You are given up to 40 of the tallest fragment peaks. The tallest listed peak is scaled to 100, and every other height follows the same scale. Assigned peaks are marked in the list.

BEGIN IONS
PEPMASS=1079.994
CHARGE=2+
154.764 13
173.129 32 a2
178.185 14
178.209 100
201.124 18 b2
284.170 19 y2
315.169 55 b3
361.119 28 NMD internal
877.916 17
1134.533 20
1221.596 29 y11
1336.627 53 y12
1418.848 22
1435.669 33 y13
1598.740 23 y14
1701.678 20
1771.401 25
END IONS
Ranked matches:
* TVNMDYVDSGELSGLMYHK, highly likely, 90%
PTMs: none
Molecular formula: C93H143N23O32S2
Calculated mass: 2157.9711 Da
Intensity explained: 56%
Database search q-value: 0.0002
Organism: Trichoplusia ni
Neutral mass: 2157.973 Da
Order taken from the database: T1-V2, M4-D5, S9-Y17, H18-K19

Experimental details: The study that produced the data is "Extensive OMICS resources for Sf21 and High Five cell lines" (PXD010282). Species listed for the study: Spodoptera frugiperda and Trichoplusia ni. Sample details: strain: High Five; material: cells; extract: tryptic peptides, high pH reversed-phase prefractionated; method: MaxQuant Andromeda peak list, HCD FTMS. The sample was digested using trypsin. The peak lists were processed by MaxQuant, which moves fragments of known charge to their 1+ m/z.